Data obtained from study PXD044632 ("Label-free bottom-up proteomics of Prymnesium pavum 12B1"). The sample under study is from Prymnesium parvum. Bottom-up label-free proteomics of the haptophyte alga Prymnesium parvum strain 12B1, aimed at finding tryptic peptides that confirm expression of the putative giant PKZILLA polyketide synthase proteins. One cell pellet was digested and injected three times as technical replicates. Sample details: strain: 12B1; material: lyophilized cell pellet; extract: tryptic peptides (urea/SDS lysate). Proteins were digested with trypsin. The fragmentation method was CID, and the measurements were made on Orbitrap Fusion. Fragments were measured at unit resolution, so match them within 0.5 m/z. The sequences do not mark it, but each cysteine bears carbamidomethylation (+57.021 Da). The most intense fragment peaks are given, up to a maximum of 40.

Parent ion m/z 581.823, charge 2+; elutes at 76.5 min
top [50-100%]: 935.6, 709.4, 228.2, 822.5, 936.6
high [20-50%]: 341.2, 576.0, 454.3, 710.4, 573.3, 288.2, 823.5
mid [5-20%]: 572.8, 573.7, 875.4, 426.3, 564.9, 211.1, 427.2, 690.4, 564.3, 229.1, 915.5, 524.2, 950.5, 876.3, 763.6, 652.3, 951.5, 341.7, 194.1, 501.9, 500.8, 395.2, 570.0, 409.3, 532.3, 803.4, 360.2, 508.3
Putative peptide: VQLLGQEFTK, 99%
Molecular formula: C53H87N13O16; Cleavages seen: 8 of 9; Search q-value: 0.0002; Protein match: CCR4-NOT transcription complex subunit 1 (AB1Y20_001101, A0AB34KCL7); Species: Prymnesium parvum
What each peak is:
211.1,b2-NH3
228.2,b2
341.2,b3
395.2,y3
426.3,a4
454.3,b4
524.2,y4
532.3,y9²⁺
572.8,prec-H2O²⁺
652.3,y5
709.4,y6
710.4,y6 isotope
822.5,y7
823.5,y7 isotope
915.5,b8
935.6,y8
936.6,y8 isotope